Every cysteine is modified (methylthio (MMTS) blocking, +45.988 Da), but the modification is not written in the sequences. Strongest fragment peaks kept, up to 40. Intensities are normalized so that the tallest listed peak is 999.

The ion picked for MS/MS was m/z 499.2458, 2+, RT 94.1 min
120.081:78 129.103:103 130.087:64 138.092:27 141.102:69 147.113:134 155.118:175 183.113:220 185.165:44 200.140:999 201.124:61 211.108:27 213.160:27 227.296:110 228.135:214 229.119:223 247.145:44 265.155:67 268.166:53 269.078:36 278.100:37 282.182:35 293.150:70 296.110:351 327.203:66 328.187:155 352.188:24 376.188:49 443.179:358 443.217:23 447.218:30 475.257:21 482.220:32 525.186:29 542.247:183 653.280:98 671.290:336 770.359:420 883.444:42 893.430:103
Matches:
1. NLVEVFCK: 0.99
Mass error: -0.2 ppm; Matched intensity: 79%; Bonds covered: 7 of 7; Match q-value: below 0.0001; Measured neutral mass: 996.477 Da
Fragment annotation:
120.081	imm. F
129.103	y1-H2O
130.087	y1-NH3
147.113	y1
185.165	int. LV-CO
200.140	a2
201.124	int. VE-CO
211.108	b2-NH3
213.160	int. LV
228.135	b2
229.119	int. VE
247.145	int. VF
278.100	y2-H2O
296.110	y2
327.203	b3
328.187	int. VEV
376.188	int. EVF
443.179	y3
475.257	int. VEVF
525.186	int. EVFC
542.247	y4
653.280	y5-H2O
671.290	y5
770.359	y6
883.444	y7

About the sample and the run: Organism(s): Arabidopsis thaliana. Recorded for this sample: strain: Col-0; material: seedlings, 7-day-old; extract: streptavidin pull-down of biotinylated proteins, on-bead trypsin digest. The peptides come from proteins digested with trypsin. Precursors were fragmented using HCD; instrument: Orbitrap Exploris 480.